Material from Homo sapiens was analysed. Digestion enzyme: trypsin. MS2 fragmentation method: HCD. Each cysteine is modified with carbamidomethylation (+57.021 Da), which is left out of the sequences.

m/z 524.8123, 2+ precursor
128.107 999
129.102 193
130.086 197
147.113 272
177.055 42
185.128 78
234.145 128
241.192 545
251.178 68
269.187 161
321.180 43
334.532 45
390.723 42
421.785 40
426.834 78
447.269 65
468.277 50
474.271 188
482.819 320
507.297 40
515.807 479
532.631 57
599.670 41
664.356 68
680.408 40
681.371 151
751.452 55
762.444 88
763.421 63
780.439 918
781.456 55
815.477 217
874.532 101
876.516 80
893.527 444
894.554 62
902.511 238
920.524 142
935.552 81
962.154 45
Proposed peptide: [Acetyl]-LIVRFGSSK
Probability correct: 99%
Close rivals: none close
Modifications: acetylation on the N-terminus
Formula: C48H81N13O13
Error: +2.3 ppm
From protein: Tryptophan--tRNA ligase, cytoplasmic (WARS1, P23381)
Position in protein: 103-111
Protein's organism: Homo sapiens
Order not shown by the fragments: R4-G6
Assigned peaks: [(128.107, "a1"), (129.102, "y1-H2O"), (130.086, "y1-NH3"), (147.113, "y1"), (234.145, "y2"), (241.192, "a2"), (251.178, "b2-H2O"), (269.187, "b2"), (321.180, "y3"), (390.723, "y7 2+"), (447.269, "y8 2+"), (515.807, "parent-H2O 2+"), (681.371, "y6"), (763.421, "y7-NH3"), (780.439, "y7"), (815.477, "b7"), (893.527, "y8"), (902.511, "b8")]